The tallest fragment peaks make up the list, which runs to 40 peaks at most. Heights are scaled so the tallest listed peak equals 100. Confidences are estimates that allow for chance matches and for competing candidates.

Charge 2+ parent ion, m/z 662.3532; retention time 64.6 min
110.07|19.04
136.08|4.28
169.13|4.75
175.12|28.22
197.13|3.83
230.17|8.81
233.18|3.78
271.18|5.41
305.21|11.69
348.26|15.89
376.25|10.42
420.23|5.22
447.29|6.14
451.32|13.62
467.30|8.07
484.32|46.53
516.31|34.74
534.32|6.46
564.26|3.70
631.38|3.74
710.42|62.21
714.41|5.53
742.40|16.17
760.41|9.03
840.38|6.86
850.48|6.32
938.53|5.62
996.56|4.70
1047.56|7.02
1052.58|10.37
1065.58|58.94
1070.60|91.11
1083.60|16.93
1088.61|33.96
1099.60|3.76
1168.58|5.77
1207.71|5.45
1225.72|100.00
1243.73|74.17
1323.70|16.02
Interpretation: (+304.21)-AAS(+79.97)PEPVLR, probability 99%
Mods: a TMTpro tag on the N-terminus and phosphorylation on S3
Elemental formula: C49[13C]7H96N13[15N]2O19P
Share of listed intensity explained: 36%
Bonds covered: 5 of 8
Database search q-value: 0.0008
Species: Rattus norvegicus
Measured neutral mass: 1322.692 Da
Order not shown by the fragments: P4-E5, P6-L8
Peak labels:
110.07|19.04 "n/a"
136.08|4.28 "n/a"
169.13|4.75 "n/a"
175.12|28.22 "y1"
197.13|3.83 "n/a"
230.17|8.81 "n/a"
233.18|3.78 "n/a"
271.18|5.41 "y2-NH3"
305.21|11.69 "tag ion"
348.26|15.89 "a1"
376.25|10.42 "b1"
420.23|5.22 "n/a"
447.29|6.14 "b2"
451.32|13.62 "n/a"
467.30|8.07 "y4-NH3"
484.32|46.53 "y4"
516.31|34.74 "b3-H3PO4"
534.32|6.46 "n/a"
564.26|3.70 "n/a"
631.38|3.74 "n/a"
710.42|62.21 "y6"
714.41|5.53 "n/a"
742.40|16.17 "b5-H3PO4"
760.41|9.03 "n/a"
840.38|6.86 "b5"
850.48|6.32 "y8-H3PO4"
938.53|5.62 "b7-H3PO4"
996.56|4.70 "n/a"
1047.56|7.02 "n/a"
1052.58|10.37 "n/a"
1065.58|58.94 "n/a"
1070.60|91.11 "n/a"
1083.60|16.93 "n/a"
1088.61|33.96 "n/a"
1099.60|3.76 "n/a"
1168.58|5.77 "n/a"
1207.71|5.45 "n/a"
1225.72|100.00 "n/a"
1243.73|74.17 "n/a"
1323.70|16.02 "parent"

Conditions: Origin (species): Rattus norvegicus. Recorded for this sample: material: hippocampus; time: aged (70 weeks old at start); extract: phosphopeptide enrichment; tmt mix: ethanol gavage and water gavage rats; fraction: 4. Proteins were digested with trypsin. The spectra were recorded on Q Exactive HF.